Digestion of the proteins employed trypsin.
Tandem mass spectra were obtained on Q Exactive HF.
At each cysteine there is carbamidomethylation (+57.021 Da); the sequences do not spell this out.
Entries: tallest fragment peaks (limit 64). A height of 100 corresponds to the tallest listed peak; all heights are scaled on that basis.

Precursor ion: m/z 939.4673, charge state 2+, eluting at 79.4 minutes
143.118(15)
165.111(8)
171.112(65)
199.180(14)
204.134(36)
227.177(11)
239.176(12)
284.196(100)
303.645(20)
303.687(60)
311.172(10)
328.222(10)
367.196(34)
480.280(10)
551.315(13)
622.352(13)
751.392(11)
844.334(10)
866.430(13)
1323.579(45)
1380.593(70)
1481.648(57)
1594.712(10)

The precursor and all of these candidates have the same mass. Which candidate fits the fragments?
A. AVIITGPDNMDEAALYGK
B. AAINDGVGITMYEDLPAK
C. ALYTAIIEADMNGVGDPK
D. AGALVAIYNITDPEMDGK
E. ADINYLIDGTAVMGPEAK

Answer: A

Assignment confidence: firm
Ions assigned: 143.118 = a2, 171.112 = b2, 204.134 = y2, 284.196 = b3, 328.222 = int. IIT, 367.196 = y3, 480.280 = y4, 551.315 = y5, 622.352 = y6, 751.392 = y7, 866.430 = y8, 1323.579 = y12, 1380.593 = y13, 1481.648 = y14, 1594.712 = y15